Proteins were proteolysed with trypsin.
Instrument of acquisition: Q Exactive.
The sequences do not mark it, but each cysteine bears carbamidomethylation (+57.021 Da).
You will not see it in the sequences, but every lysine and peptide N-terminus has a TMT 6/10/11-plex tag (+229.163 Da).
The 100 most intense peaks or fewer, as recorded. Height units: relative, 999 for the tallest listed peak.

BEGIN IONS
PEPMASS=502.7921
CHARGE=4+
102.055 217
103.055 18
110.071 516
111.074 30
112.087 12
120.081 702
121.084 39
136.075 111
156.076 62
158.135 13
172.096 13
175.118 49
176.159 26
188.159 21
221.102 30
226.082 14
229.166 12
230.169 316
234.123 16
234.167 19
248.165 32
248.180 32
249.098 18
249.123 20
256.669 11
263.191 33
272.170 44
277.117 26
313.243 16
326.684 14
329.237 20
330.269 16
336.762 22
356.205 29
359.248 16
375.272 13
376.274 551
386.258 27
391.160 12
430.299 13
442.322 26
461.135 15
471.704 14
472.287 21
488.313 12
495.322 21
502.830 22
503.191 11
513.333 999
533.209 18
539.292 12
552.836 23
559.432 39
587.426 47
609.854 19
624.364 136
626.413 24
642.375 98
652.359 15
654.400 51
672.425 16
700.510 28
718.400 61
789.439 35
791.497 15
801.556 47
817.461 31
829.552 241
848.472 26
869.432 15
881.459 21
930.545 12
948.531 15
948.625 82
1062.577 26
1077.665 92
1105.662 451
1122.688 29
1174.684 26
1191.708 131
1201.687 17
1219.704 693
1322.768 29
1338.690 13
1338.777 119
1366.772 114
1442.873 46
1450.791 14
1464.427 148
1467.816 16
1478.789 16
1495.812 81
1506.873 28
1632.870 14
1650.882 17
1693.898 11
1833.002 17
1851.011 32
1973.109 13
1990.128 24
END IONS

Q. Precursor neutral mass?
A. Applying (m/z − 1.00728) × 4 yields 2007.139 Da.

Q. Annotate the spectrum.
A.
102.06 imm. E
110.07 imm. H
111.07 imm. H isotope
120.08 imm. F
121.08 imm. F isotope
230.17 cleaved tag
249.12 internal-EF-CO
277.12 internal-EF
359.25 y1-NH3
376.27 y1
391.16 internal-FEN
495.32 y2-H2O
513.33 y2
559.43 a1
587.43 b1
624.36 y3-H2O
642.38 y3
700.51 b2
789.44 y4
801.56 a3
829.55 b3
1077.67 a5
1105.66 b5
1191.71 a6
1201.69 b6-H2O
1219.70 b6
1338.78 a7
1366.77 b7
1467.82 a8
1478.79 b8-NH3
1495.81 b8
1632.87 b9

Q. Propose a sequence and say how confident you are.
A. KLEFENFEHK
ID confidence: confident

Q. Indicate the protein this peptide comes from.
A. Dynamin-type G domain-containing protein (NEMVEDRAFT_v1g101013, A7S1L1), residues 336 to 345.